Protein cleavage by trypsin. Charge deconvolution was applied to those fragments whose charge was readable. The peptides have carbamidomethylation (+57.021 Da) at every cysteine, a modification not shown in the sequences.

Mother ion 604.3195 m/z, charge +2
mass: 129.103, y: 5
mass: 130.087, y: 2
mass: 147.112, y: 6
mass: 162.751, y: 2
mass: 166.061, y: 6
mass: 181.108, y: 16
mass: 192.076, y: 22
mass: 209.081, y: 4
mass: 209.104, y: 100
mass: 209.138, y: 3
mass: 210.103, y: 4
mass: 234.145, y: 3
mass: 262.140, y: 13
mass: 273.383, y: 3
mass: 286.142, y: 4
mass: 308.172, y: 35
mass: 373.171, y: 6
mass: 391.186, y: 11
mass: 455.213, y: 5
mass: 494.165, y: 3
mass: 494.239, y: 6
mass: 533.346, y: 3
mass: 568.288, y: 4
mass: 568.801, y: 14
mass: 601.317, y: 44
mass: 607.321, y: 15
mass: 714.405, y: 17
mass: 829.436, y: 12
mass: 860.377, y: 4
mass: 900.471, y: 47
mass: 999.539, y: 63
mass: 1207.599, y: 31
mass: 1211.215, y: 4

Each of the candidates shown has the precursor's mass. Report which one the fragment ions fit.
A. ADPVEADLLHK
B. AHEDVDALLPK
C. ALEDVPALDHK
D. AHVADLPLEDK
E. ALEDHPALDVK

Selected: D, AHVADLPLEDK.

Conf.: near certain, 99%
Labelled peaks: [(147.11, "y1+"), (262.14, "y2+"), (391.19, "y3+"), (601.32, "y5+"), (714.41, "y6+"), (829.44, "y7+"), (900.47, "y8+"), (999.54, "y9+"), (568.80, "y10++"), (209.10, "b2+"), (308.17, "b3+"), (494.24, "b5+"), (607.32, "b6+"), (129.10, "y1-H2O+"), (130.09, "y1-NH3+"), (373.17, "y3-H2O+"), (181.11, "a2+"), (286.14, "internal VAD"), (455.21, "internal PLED")]